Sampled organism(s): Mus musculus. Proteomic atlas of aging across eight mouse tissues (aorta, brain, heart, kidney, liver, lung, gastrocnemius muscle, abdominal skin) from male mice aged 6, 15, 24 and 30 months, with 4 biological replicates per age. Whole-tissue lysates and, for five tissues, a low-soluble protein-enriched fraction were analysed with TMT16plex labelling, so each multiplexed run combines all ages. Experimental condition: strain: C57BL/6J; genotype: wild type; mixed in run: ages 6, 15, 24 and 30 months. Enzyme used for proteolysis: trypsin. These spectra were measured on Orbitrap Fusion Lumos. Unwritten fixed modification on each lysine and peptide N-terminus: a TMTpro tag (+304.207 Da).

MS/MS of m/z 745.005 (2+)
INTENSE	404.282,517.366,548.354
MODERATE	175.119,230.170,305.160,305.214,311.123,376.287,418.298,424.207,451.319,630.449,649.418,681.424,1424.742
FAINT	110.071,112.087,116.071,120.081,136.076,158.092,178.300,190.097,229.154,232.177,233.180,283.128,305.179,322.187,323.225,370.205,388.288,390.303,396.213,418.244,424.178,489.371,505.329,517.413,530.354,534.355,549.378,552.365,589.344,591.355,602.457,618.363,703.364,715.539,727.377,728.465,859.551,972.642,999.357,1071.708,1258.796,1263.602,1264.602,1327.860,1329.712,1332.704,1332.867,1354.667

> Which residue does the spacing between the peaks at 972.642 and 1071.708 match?
For a gap of 99.066, the match is valine (V), with residue mass 99.068.

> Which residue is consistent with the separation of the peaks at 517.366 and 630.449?
That is a gap of 113.083, so it matches leucine or isoleucine (L/I) (residue mass 113.084).

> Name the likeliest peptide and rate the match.
LVILPPTK (98%)

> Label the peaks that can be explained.
  305.214 cleaved tag
  390.303 a1
  418.298 b1
  451.319 y1
  489.371 a2
  517.366 b2
  534.355 y2-H2O
  552.365 y2
  602.457 a3
  630.449 b3
  649.418 y3
  728.465 y4-H2O
  859.551 y5
  972.642 y6
  1071.708 y7

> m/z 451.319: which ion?
Assignment for m/z 451.319: y1, i.e. the last residue (K), charge 1+.

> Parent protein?
Signal-induced proliferation-associated protein 1 (Sipa1, P46062), residues 793 to 800.

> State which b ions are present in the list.
b1, b2 and b3.